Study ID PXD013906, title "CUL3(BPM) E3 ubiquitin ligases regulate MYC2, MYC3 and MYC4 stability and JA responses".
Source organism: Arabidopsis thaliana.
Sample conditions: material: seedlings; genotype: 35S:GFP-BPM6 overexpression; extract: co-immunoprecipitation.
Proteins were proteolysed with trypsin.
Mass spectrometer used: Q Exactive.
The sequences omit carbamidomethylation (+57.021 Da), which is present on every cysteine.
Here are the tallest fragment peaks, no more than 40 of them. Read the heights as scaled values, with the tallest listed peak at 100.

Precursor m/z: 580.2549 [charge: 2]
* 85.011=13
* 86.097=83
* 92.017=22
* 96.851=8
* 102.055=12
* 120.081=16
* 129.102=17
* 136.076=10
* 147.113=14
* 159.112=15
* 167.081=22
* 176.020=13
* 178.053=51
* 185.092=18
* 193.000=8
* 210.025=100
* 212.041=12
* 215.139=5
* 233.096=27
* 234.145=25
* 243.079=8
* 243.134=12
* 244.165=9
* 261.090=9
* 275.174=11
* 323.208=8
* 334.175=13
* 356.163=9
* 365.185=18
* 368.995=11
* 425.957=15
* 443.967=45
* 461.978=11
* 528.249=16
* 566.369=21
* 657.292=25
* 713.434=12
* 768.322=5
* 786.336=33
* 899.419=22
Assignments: 147.11 = y1+ +K, 234.15 = y2+ +S, 365.19 = y3+ +M, 528.25 = y4+ +Y, 657.29 = y5+ +E, 786.34 = y6+ +E, 899.42 = y7+ +L, 261.09 = b2+ +EM, 129.10 = y1-H2O+, 768.32 = y6-H2O+, 243.08 = b2-H2O+, 356.16 = b3-H2O+, 102.06 = a1+, 233.10 = a2+, 86.10 = immonium L/I, 136.08 = immonium Y
Likeliest peptide: EMLEEYMSK
Chance of being right: 99%
Alternatives: -
Molecular formula: C49H78N10O18S2
Error: +1.3 ppm
Explained intensity: 41%
Cleavages seen: 7 of 8
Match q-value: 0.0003
Precursor neutral mass: 1158.495 Da
Residues whose order the peaks leave open: E1-M2